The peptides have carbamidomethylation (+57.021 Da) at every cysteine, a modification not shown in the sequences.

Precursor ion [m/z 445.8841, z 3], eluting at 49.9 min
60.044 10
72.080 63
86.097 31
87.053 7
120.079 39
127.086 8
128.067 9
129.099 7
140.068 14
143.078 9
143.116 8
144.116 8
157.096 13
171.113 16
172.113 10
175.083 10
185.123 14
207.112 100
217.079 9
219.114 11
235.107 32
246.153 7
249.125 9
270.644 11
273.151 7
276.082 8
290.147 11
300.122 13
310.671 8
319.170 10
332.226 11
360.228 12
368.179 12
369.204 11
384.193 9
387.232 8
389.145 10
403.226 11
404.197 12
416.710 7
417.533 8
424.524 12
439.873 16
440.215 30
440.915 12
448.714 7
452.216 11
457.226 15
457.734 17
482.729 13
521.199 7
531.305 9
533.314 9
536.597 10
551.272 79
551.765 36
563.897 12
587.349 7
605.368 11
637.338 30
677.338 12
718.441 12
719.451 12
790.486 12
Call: unidentified

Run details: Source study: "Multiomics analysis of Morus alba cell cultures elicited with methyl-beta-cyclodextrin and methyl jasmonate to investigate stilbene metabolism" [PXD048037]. Sample from Morus alba. Experimental condition: material: suspension culture cells; extract: total protein, phenol extraction, tryptic digest. Proteolytic enzyme: trypsin. Tandem mass spectra were obtained on 6550 iFunnel Q-TOF LC/MS by means of CID fragmentation.